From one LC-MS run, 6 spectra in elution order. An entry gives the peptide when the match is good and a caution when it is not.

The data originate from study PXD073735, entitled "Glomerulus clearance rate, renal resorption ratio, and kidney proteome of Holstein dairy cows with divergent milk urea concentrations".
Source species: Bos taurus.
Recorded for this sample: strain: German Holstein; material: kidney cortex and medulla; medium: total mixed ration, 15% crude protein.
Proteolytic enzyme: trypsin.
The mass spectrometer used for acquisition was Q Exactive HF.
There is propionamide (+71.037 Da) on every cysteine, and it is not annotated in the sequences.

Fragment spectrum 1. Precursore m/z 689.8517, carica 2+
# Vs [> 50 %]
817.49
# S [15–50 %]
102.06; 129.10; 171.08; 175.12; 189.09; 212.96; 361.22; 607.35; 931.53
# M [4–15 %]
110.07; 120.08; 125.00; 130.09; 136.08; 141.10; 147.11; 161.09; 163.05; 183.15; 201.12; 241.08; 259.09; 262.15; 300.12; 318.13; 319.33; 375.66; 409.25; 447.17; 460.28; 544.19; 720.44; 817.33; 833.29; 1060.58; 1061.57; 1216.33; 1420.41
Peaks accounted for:
102.06 → imm(E)
120.08 → imm(F)
161.09 → a2
171.08 → b2-H2O
175.12 → y1
189.09 → b2
241.08 → internal EE-H2O
259.09 → internal EE
262.15 → y2
300.12 → b3-H2O
318.13 → b3
361.22 → y3
409.25 → y7²⁺
447.17 → b4
460.28 → y4
544.19 → b5-NH3
607.35 → y5
720.44 → y6
817.49 → y7
931.53 → y8
1060.58 → y9
1061.57 → y9+i
Possible peptides: {"TSEENPIFVVSR with an M+1 precursor": 0.99}
Calculated monoisotopic mass: 1376.6936 Da
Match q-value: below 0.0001

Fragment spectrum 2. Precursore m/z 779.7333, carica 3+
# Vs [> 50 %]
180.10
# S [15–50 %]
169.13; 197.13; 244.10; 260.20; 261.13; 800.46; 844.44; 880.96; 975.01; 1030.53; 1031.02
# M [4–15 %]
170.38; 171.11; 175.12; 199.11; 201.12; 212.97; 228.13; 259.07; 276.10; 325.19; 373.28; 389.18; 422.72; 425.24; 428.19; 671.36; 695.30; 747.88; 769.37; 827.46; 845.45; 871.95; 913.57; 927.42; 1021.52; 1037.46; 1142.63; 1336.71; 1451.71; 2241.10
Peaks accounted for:
197.13 → b2-CH4SO
260.20 → y2
261.13 → b2
373.28 → y3
389.18 → b3
425.24 → internal PVID
428.19 → internal PW[Oxidation]Q
769.37 → b14²⁺
800.46 → y6
871.95 → y15-H2O²⁺
880.96 → y15²⁺
913.57 → y7
975.01 → y17²⁺
1030.53 → y18-NH3²⁺
1142.63 → y9
1336.71 → y11
1451.71 → y12
Possible peptides: {"LM[Oxidation]QSTPVIDGHNDLPW[Oxidation]QLLK": 0.60, "LM[Oxidation]QSTPVIDGHNDLP[Oxidation]WQLLK": 0.10}

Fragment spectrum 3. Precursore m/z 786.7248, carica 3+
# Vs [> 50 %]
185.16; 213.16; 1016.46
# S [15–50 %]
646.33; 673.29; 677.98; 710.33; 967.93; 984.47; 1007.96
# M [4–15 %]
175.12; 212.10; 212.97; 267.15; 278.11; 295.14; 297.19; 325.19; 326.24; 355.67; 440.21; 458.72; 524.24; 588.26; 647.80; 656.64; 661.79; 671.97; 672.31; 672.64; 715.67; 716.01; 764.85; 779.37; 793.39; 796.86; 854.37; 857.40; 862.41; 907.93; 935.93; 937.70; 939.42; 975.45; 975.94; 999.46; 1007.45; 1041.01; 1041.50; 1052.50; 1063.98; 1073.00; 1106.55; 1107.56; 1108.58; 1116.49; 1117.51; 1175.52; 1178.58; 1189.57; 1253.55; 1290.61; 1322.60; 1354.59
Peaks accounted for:
175.12 → y1
185.16 → a2
212.10 → internal PGG
213.16 → b2
325.19 → internal LPGG
326.24 → b3
355.67 → y6²⁺
440.21 → internal PGGID
646.33 → y6-CH4SO
677.98 → y18³⁺
710.33 → y6
715.67 → y19³⁺
716.01 → y19³⁺+i
793.39 → y7-CH4SO
796.86 → y13²⁺
854.37 → y14²⁺
857.40 → y7
935.93 → y17-CH4SO²⁺
939.42 → y16²⁺
967.93 → y17²⁺
984.47 → y18-CH4SO²⁺
1007.45 → y18-H2O²⁺
1007.96 → y18-NH3²⁺
1016.46 → y18²⁺
1052.50 → y9-CH4SO
1063.98 → y19-H2O²⁺
1073.00 → y19²⁺
1116.49 → y9
1253.55 → y10
1290.61 → y11-CH4SO
1354.59 → y11
Possible peptides: {"LVLPGGIDTHTHMQFPFM[Oxidation]GSR with an M+1 precursor": 0.95}
Calculated monoisotopic mass: 2356.1456 Da
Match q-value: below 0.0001

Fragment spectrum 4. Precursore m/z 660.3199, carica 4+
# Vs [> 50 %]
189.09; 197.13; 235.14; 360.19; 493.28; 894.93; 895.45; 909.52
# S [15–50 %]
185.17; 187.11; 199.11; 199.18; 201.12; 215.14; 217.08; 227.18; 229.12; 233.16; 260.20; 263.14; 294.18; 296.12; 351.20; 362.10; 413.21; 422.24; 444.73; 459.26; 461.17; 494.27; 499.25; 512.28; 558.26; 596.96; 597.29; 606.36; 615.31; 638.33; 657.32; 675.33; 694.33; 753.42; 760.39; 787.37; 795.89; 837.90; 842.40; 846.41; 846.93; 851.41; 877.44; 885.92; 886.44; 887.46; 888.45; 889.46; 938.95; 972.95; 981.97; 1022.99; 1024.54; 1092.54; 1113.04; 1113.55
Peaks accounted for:
187.11 → internal VS
189.09 → a2
197.13 → internal PV
199.11 → internal TP
217.08 → b2
235.14 → internal VY-CO
263.14 → internal VY
294.18 → y2
296.12 → b3-H2O
351.20 → y3
360.19 → internal PVY
413.21 → b4
422.24 → y4
459.26 → internal PVYV
493.28 → y5
558.26 → b5-H2O
596.96 → y16³⁺
606.36 → y6
638.33 → y12²⁺
657.32 → b6-H2O
675.33 → b6
694.33 → y13-NH3²⁺
753.42 → y7
787.37 → y14-NH3²⁺
795.89 → y14²⁺
837.90 → y15-NH3²⁺
846.41 → y15²⁺
885.92 → y16-H2O²⁺
886.44 → y16-NH3²⁺
894.93 → y16²⁺
909.52 → y9
972.95 → y18-H2O²⁺
981.97 → y18²⁺
1022.99 → y19-NH3²⁺
1024.54 → y10
1113.04 → y20²⁺
Possible peptides: {"DTPVYVSSPTWENHN[Deamidated]GVFIAAGFK with an M+1 precursor": 0.90}
Calculated monoisotopic mass: 2636.2547 Da

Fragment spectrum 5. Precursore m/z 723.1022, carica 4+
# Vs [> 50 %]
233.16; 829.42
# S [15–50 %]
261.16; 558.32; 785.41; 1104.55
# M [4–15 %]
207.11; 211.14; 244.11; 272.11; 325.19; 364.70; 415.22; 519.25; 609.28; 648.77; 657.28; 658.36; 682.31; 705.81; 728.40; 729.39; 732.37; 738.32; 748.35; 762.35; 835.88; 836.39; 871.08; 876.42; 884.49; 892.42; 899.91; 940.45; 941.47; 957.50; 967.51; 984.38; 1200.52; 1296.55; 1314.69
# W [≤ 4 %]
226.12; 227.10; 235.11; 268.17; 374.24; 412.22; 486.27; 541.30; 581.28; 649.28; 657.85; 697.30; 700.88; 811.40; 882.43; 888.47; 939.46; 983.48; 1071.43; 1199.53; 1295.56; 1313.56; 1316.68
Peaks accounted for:
211.14 → internal PL
226.12 → internal QP
233.16 → a2
244.11 → internal GW
261.16 → b2
272.11 → internal PC
325.19 → internal NPL
374.24 → b3
412.22 → internal PSLN
415.22 → y7²⁺
486.27 → internal PLFQ
541.30 → y5-NH3
558.32 → y5
657.28 → b11-H2O²⁺
657.85 → y11²⁺
658.36 → y11²⁺+i
732.37 → b6
811.40 → y7-H2O
829.42 → y7
835.88 → b14²⁺
836.39 → b14²⁺+i
876.42 → b22³⁺
892.42 → b15²⁺
939.46 → y8-H2O
940.45 → y8-NH3
957.50 → y8
1104.55 → y9
1313.56 → b11-H2O
1314.69 → y11
Possible peptides: {"FILDGWHEMDSKNPLFQPCPSLNK with an M+2 precursor": 0.85}
Calculated monoisotopic mass: 2886.3833 Da
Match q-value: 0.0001

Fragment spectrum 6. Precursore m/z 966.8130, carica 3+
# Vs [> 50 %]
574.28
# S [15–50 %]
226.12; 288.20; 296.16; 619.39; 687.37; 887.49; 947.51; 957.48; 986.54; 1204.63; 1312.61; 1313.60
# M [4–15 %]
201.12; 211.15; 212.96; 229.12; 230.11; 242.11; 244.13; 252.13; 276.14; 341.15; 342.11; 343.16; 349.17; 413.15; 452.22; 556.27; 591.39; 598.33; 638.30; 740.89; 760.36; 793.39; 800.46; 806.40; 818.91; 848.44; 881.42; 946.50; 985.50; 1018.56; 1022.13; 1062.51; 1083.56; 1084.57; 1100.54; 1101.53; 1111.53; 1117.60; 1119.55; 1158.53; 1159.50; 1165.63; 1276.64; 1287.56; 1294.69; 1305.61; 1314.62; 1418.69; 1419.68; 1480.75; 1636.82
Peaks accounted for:
226.12 → b2-H2O
230.11 → y4-H2O²⁺
242.11 → internal PSG
244.13 → b2
341.15 → internal PQD
349.17 → y3
556.27 → y5-H2O
574.28 → y5
598.33 → b6
687.37 → y6
760.36 → b14²⁺
800.46 → y7
881.42 → b17-NH3²⁺
887.49 → y8
986.54 → y9
1117.60 → y10
1158.53 → b11
1204.63 → y11
1287.56 → b12-H2O
1305.61 → b12
1418.69 → b13
1419.68 → b13+i
Possible peptides: {"DKPSGINMEGEFLTTASMVSILPQDSK with an M+3 precursor": 0.90}
Calculated monoisotopic mass: 2894.4042 Da
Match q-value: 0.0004